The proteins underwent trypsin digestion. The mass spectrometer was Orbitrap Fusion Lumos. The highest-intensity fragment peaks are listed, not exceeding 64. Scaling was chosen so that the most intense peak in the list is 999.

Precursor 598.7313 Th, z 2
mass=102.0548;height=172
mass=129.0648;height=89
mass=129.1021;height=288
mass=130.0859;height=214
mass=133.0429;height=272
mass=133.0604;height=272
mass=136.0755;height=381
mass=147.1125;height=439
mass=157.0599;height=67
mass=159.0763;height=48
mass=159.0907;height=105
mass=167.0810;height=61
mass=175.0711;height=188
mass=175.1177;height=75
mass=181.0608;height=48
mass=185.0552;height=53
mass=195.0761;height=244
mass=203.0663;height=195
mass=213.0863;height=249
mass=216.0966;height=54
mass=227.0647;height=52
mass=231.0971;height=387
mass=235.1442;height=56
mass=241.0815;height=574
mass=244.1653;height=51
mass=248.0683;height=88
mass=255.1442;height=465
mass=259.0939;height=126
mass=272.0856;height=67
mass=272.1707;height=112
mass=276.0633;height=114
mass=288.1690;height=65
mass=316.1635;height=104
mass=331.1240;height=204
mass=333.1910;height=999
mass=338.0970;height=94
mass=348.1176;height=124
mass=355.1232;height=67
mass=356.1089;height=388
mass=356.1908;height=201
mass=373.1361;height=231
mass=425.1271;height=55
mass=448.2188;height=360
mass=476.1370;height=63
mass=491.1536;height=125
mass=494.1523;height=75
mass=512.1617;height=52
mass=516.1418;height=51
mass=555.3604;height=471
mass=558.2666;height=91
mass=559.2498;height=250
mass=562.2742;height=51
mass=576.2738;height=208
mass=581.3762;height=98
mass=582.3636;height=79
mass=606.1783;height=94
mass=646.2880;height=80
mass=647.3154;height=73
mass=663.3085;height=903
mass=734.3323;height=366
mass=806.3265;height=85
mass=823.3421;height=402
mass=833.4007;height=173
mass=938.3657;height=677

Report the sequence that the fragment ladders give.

Precursor at m/z 598.7313 and 2+, hence neutral mass 1195.448 Da.

y ladder as read from the C-terminus, with water plus a proton (19.018) as the base:
y1 147.1125: +128.0947 = K
y2 333.1910: +186.0785 = W
y3 448.2188: +115.0278 = D
y4 576.2738: +128.0550 = Q
y5 663.3085: +87.0347 = S
y6 823.3421: +160.0336 = C(+57.02)
y7 938.3657: +115.0236 = D
The whole peptide (MH+) lies 258.09 above the last y ion, matching possibly E + E

Result: (258.09 Da)DC(cam)SQDWK, incomplete where a mass is shown.

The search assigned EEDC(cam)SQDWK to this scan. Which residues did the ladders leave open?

The gap of 258.09 is EE, calculated 258.085.
The peptide's calculated mass is 1195.445 Da.

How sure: 0.99
Matched peaks:
  147.1125 y1
  333.1910 y2
  448.2188 y3
  576.2738 y4
  663.3085 y5
  823.3421 y6
  938.3657 y7
  259.0939 b2
  129.1021 y1-H2O
  130.0859 y1-NH3
  316.1635 y2-NH3
  558.2666 y4-H2O
  559.2498 y4-NH3
  646.2880 y5-NH3
  241.0815 b2-H2O
  356.1089 b3-H2O
  516.1418 b4-H2O
  102.0548 a1
  231.0971 a2
  216.0966 int SQ
  248.0683 int C(cam)S
  276.0633 int DC(cam)
  331.1240 int SQD
  491.1536 int DC(cam)SQ
  133.0429 imm C(cam)
  159.0907 imm W